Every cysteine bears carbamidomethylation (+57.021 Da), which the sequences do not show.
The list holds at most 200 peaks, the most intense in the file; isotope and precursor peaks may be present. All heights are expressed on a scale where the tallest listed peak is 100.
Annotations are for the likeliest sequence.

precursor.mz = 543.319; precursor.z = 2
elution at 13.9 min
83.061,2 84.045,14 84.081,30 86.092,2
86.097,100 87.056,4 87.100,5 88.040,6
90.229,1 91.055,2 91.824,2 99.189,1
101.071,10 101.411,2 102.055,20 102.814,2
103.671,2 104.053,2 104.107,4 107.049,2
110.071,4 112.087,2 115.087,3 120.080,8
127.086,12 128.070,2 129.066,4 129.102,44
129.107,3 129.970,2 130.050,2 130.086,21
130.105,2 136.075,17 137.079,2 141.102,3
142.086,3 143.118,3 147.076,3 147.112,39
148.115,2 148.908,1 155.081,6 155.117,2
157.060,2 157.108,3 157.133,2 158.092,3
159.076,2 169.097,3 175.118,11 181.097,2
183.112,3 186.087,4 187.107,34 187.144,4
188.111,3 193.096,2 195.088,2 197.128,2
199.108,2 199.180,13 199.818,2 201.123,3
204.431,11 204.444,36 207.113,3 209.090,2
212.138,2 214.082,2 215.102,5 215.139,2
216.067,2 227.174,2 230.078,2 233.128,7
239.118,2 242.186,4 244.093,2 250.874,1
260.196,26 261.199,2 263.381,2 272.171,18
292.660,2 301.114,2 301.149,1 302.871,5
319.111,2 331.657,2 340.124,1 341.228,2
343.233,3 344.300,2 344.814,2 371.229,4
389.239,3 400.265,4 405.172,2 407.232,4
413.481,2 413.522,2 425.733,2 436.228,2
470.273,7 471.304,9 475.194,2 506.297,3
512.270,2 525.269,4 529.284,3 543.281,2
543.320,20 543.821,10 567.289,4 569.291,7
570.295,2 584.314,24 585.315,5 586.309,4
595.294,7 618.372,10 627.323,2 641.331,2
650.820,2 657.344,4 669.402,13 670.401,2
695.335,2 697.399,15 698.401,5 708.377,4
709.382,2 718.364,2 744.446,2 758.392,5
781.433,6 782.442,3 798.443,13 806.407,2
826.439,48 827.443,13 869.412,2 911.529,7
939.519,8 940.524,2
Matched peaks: 147.112 [y1 +K] | 260.196 [y2 +L] | 389.239 [y3 +E] | 341.228 [b3 +RAL] | 470.273 [b4 +E] | 584.314 [b5 +N] | 292.660 [b5 2+] | 697.399 [b6 +I] | 826.439 [b7 +E] | 939.519 [b8 +L] | 129.102 [y1-H2O] | 130.086 [y1-NH3] | 242.186 [y2-H2O] | 371.229 [y3-H2O] | 567.289 [b5-NH3] | 669.402 [a6] | 798.443 [a7] | 911.529 [a8] | 543.320 [parent 2+] | 84.045 [Imm-E-H2O] | 84.081 [Imm-K-NH3] | 86.097 [Imm-L/I] | 87.056 [Imm-N] | 102.055 [Imm-E] | 112.087 [Imm-R-NH3] | 87.100 [Imm-L/I 13C] | 148.115 [y1 13C] | 261.199 [y2 13C] | 543.821 [parent 2+ 13C] | 585.315 [b5 13C] | 670.401 [a6 13C] | 698.401 [b6 13C] | 827.443 [b7 13C] | 940.524 [b8 13C]
Proposed peptide: RALENIELK - high
Calculated mass: 1084.6241 Da
Intensity explained: 53%
Backbone bonds with an ion: 6 of 8
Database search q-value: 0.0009
Taxon: Mus musculus
Observed mass: 1084.623 Da
Probable second peptide in the scan: SSGPYGGGGQYFAKPR [z=3] - 175.118 [y1] | 272.171 [y2] | 400.265 [y3] | 471.304 [y4] | 618.372 [y5] | 781.433 [y6]

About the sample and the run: Sample origin: Mus musculus. Conditions of this sample: genotype: wild type; treatment: IgG control pull-down. Digest: trypsin. Recorded with HCD fragmentation (instrument: Q Exactive).